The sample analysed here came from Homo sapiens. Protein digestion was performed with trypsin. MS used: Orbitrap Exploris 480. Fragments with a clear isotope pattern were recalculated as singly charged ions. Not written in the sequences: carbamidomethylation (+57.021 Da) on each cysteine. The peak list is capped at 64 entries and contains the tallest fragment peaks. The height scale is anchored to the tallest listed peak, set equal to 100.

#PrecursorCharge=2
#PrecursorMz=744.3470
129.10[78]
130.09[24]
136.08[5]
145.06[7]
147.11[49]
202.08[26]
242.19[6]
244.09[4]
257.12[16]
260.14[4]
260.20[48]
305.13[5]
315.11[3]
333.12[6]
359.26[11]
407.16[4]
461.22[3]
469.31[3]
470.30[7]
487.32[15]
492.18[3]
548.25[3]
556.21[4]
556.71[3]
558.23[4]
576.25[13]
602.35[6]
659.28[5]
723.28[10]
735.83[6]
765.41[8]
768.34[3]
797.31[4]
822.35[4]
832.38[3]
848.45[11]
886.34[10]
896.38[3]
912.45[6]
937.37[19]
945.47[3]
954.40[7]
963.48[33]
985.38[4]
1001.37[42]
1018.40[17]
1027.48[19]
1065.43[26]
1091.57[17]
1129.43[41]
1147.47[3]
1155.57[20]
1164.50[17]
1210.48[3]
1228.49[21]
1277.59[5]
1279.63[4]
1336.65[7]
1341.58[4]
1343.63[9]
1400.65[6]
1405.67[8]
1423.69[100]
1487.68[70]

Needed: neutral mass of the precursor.
It is 1486.679 Da, since (m/z − 1.00728) × 2 gives that value.

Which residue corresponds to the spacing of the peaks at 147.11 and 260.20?
gap=113.09; residue=leucine or isoleucine (L/I); residue mass=113.08

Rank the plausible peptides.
{"SGGMKDM(ox)YDQVLK": "99%"}

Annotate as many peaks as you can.
129.10 y1-H2O
130.09 y1-NH3
136.08 immonium Y
145.06 b2
147.11 y1
202.08 b3
242.19 y2-H2O
244.09 DQ internal
260.14 MK internal
260.20 y2
305.13 a4
315.11 b4-H2O
333.12 b4
359.26 y3
407.16 YDQ internal
461.22 b5
469.31 y4-H2O
470.30 y4-NH3
487.32 y4
492.18 b9-H2O²⁺
548.25 a6
556.21 b10-H2O²⁺
556.71 b10-NH3²⁺
558.23 b6-H2O
576.25 b6
602.35 y5
659.28 b7-CH4SO
723.28 b7
735.83 parent-NH3²⁺
765.41 y6
822.35 b8-CH4SO
848.45 y7-CH4SO
886.34 b8
912.45 y7
937.37 b9-CH4SO
963.48 y8-CH4SO
1001.37 b9
1027.48 y8
1065.43 b10-CH4SO
1091.57 y9-CH4SO
1129.43 b10
1155.57 y9
1164.50 b11-CH4SO
1210.48 b11-H2O
1228.49 b11
1277.59 b12-CH4SO
1279.63 y11-CH4SO
1336.65 y12-CH4SO
1341.58 b12
1343.63 y11
1400.65 y12
1487.68 parent

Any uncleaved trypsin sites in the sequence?
Yes: after K5 (1 in all).

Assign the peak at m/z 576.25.
The peak at m/z 576.25 is assigned to b6, which represents the first 6 residues (SGGMKD), charge 1+.

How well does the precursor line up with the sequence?
-0.1 ppm, based on a calculated m/z of 744.3471.